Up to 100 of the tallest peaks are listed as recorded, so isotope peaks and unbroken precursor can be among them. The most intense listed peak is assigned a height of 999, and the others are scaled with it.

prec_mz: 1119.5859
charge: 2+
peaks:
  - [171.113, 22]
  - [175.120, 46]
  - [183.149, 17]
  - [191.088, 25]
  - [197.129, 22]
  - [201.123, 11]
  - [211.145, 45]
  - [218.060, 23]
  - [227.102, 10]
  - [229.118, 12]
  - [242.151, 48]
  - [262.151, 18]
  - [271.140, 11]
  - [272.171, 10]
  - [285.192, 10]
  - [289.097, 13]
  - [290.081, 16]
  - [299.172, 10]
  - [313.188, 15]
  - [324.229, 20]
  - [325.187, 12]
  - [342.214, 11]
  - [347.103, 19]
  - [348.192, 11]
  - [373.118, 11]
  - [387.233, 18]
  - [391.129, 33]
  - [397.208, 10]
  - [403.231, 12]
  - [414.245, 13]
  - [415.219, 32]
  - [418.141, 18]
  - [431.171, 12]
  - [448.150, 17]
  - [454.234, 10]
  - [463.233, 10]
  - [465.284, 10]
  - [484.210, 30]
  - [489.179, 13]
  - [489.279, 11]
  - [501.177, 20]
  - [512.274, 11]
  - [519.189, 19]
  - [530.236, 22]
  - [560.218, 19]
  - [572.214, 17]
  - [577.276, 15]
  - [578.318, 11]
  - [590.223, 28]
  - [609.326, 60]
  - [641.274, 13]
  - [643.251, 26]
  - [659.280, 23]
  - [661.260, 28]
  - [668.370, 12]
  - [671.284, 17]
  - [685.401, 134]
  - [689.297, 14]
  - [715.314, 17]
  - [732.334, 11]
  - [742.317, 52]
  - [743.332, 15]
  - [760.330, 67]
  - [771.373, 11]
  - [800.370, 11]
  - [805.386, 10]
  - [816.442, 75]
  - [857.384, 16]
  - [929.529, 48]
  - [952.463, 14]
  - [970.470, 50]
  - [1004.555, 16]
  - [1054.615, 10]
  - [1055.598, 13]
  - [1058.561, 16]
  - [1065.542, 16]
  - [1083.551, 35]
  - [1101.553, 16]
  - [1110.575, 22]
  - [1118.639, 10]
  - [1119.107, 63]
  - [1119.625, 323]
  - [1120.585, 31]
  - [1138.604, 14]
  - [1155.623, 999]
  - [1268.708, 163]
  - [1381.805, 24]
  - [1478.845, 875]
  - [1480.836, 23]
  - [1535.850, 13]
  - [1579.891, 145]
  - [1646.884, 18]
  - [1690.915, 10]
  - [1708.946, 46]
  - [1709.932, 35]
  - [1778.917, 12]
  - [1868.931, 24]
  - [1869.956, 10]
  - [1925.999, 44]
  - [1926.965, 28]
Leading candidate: VAAAGC(+57.02)ETPIIPEIMPVTNVR [0.99]
Mods: carbamidomethylation on C6
Theoretical neutral mass: 2237.1548 Da
Precursor neutral mass: 2237.157 Da
Residues the ladder does not order: V1-A2, G5-C6, P16-V17, T18-V20
Peak labels: 175.120 (y1); 489.279 (y4); 685.401 (y6); 816.442 (y7); 929.529 (y8); 1058.561 (y9); 1155.623 (y10); 578.318 (y10++); 1268.708 (y11); 1478.845 (y13); 1579.891 (y14); 1708.946 (y15); 1925.999 (y17); 171.113 (b2); 242.151 (b3); 313.188 (b4); 530.236 (b6); 659.280 (b7); 760.330 (b8); 857.384 (b9); 970.470 (b10); 1083.551 (b11); 668.370 (y6-NH3); 1138.604 (y10-NH3); 1690.915 (y15-H2O); 641.274 (b7-H2O); 742.317 (b8-H2O); 952.463 (b10-H2O); 1065.542 (b11-H2O); 285.192 (a4); 732.334 (a8); 1110.575 (p-H2O++); 183.149 (int PI-CO); 197.129 (int PV); 201.123 (int VT); 211.145 (int PI); 218.060 (int GC(+57.02)); 227.102 (int PE); 271.140 (int AAAG); 289.097 (int AGC(+57.02)); 290.081 (int C(+57.02)E); 324.229 (int PII); 347.103 (int GC(+57.02)E); 373.118 (int C(+57.02)ET-H2O); 391.129 (int C(+57.02)ET); 418.141 (int AGC(+57.02)E); 448.150 (int GC(+57.02)ET)

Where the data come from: The sample is from Streptomyces rimosus subsp. rimosus. Digestion protease: trypsin. Acquired on Q Exactive HF. The peak lists were processed by MaxQuant, which moves fragments of known charge to their 1+ m/z.